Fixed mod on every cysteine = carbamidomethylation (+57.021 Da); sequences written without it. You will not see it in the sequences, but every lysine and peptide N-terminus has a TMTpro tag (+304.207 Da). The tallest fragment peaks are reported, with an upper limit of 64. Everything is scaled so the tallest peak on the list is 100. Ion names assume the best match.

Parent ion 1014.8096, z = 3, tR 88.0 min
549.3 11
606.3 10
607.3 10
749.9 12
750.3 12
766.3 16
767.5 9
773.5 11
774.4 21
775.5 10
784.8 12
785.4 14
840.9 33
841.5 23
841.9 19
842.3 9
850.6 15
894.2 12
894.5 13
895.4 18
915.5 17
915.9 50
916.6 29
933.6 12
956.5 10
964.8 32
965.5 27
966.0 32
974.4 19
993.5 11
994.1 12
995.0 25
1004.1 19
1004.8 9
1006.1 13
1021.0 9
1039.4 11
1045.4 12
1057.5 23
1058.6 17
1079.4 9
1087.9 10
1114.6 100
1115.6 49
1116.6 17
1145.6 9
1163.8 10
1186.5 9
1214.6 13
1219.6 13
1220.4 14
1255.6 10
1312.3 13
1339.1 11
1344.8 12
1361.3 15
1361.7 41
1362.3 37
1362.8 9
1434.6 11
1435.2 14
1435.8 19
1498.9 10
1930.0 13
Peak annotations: 549.3 [y4], 606.3 [y5], 766.3 [y6], 894.5 [y7], 1057.5 [y8], 1114.6 [y9], 1344.8 [y11], 774.4 [b5], 915.5 [b14 2+], 964.8 [b15 2+], 993.5 [b16 2+], 1361.3 [b22 2+], 1434.6 [b23 2+], 1039.4 [y8-H2O], 840.9 [b13-H2O 2+], 767.5 [y6 M+1], 775.5 [b5 M+1], 1058.6 [y8 M+1], 1115.6 [y9 M+1]
Sequences that fit:
1. AAQAQGQSCEYSLMVGYQCGQVFR | probable
Calculated monoisotopic mass: 3041.4118 Da; Precursor mass error: -1.6 ppm; Explained intensity: 37%; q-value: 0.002; Neutral mass: 3041.407 Da; Residues the ladder does not order: A1-Q5, G6-L13, Q21-V22

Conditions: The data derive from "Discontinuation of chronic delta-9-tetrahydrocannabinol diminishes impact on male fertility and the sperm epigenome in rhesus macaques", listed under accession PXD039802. The material is from Macaca mulatta. Digestion protease: trypsin. The measurements were made on Orbitrap Fusion. Fragment masses are of low resolution, good to about 0.5 m/z.